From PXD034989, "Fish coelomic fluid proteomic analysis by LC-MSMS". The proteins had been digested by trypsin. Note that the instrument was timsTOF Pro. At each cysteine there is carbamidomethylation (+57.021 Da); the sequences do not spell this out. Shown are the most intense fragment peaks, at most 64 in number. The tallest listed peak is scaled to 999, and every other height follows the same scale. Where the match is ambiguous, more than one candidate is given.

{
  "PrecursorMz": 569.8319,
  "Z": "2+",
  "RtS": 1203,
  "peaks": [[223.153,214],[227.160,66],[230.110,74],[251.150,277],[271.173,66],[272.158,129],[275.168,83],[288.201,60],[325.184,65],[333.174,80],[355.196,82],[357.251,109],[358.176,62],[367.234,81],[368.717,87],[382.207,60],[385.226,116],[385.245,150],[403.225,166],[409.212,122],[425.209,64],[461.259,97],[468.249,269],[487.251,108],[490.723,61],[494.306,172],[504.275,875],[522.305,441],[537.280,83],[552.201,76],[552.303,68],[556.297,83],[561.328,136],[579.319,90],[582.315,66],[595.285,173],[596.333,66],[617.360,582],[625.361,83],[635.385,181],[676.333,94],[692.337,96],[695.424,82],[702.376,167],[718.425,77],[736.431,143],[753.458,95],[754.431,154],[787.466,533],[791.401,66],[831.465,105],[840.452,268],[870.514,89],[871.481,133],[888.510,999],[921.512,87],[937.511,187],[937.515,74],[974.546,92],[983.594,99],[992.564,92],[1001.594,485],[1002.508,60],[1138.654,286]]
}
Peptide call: HLTGIITQGAK
Reliability: 99%
Mods: none
Elemental formula: C50H87N15O15
Share of listed intensity explained: 65%
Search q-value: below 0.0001
Measured neutral mass: 1137.649 Da
Order not fixed by the main ion series: A10-K11
Annotation: 223.153 a2+; 230.110 TQ internal; 251.150 b2+; 272.158 LTG internal; 275.168 y3+; 368.717 b7++; 385.226 y8-H2O++; 385.245 LTGI internal; 403.225 y4+; 409.212 b4+; 461.259 b9++; 487.251 y5-NH3+; 494.306 a5+; 504.275 y5+; 522.305 b5+; 617.360 y6+; 635.385 b6+; 718.425 b7-H2O+; 736.431 b7+; 787.466 y8+; 871.481 y9-NH3+; 888.510 y9+; 921.512 b9+; 974.546 b10-H2O+; 983.594 y10-H2O+; 1001.594 y10+; 1138.654 precursor+